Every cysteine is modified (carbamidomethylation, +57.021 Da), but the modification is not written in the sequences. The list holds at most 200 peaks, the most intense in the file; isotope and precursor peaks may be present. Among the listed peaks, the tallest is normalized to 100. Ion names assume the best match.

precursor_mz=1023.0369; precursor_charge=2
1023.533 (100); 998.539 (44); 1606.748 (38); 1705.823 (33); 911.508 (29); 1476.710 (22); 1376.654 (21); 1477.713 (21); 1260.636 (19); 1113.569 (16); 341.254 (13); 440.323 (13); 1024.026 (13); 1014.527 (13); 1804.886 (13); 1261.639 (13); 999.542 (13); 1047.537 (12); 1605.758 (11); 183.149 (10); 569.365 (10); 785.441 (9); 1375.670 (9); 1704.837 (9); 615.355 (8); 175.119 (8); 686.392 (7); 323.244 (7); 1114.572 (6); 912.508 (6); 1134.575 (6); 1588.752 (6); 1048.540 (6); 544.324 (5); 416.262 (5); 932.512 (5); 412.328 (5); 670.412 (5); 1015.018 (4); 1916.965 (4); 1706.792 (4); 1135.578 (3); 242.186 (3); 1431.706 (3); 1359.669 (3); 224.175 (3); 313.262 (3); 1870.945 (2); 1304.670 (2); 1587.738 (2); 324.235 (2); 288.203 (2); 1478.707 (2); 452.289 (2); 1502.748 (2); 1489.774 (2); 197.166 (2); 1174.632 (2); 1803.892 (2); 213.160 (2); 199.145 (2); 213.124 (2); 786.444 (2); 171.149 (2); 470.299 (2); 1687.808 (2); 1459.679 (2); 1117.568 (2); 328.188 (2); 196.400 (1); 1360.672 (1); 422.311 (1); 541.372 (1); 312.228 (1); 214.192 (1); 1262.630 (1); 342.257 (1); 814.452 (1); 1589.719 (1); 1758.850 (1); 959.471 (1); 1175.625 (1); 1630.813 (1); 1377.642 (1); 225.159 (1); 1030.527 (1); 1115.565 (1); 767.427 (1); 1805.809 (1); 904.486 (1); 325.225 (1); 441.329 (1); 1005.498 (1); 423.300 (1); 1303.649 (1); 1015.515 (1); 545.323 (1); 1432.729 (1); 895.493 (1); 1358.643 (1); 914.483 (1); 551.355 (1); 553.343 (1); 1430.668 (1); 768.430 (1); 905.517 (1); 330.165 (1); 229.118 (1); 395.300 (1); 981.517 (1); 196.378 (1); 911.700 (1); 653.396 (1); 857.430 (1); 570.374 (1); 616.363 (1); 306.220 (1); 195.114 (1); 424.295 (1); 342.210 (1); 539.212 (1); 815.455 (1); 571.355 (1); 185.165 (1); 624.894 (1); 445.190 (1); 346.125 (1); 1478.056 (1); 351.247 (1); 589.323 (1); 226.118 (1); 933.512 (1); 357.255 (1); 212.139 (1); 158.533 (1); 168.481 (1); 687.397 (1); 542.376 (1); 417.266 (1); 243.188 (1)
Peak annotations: 175.119 y1, 288.203 y2, 416.262 y3, 544.324 y4, 615.355 y5, 686.392 y6, 814.452 y7, 911.508 y8, 998.539 y9, 1113.569 y10, 1260.636 y11, 1375.670 y12, 1476.710 y13, 1605.758 y14, 1704.837 y15, 1803.892 y16, 1916.965 y17, 242.186 b2, 341.254 b3, 440.323 b4, 569.365 b5, 670.412 b6, 785.441 b7, 932.512 b8, 1047.537 b9, 1134.575 b10, 1359.669 b12, 1870.945 b17, 981.517 y9-17, 1358.643 y12-17, 1459.679 y13-17, 1587.738 y14-18, 1687.808 y15-17, 224.175 b2-18, 225.159 b2-17, 323.244 b3-18, 422.311 b4-18, 423.300 b4-17, 551.355 b5-18, 653.396 b6-17, 767.427 b7-18, 214.192 a2, 313.262 a3, 412.328 a4, 541.372 a5, 1014.527 precursor-17(2+), 171.149 VV-28 internal, 185.165 LV-28 internal, 199.145 VV internal, 213.160 LV internal, 226.118 PQ internal, 229.118 VE internal, 312.228 LVV internal, 328.188 VVE internal, 330.165 VET internal, 346.125 ETD internal, 445.190 VETD internal, 243.188 b2 iso1, 342.257 b3 iso1, 417.266 y3 iso1, 441.329 b4 iso1, 542.376 a5 iso1, 545.323 y4 iso1, 616.363 y5 iso1, 687.397 y6 iso1, 768.430 b7-18 iso1, 786.444 b7 iso1, 815.455 y7 iso1, 912.508 y8 iso1, 933.512 b8 iso1, 999.542 y9 iso1, 1048.540 b9 iso1, 1114.572 y10 iso1, 1135.578 b10 iso1, 1261.639 y11 iso1, 1360.672 b12 iso1, 1477.713 y13 iso1, 1478.707 y13 iso2
Proposed sequence: KLVVETDFDSPQAAQQIR
Match confidence: 99%
Mods: none | Precursor mass error: +0.2 ppm | Intensity explained: 59% | Bonds covered: 17 of 17 | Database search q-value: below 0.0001 | Source protein: Presequence protease, mitochondrial (SMACR_03968, A0A8S9A362) | Location: 678-695 | Taxon: Sordaria macrospora

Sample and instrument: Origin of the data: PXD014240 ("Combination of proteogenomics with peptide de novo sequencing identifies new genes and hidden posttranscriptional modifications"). Material from Sordaria macrospora was analysed. Protein cleavage by trypsin.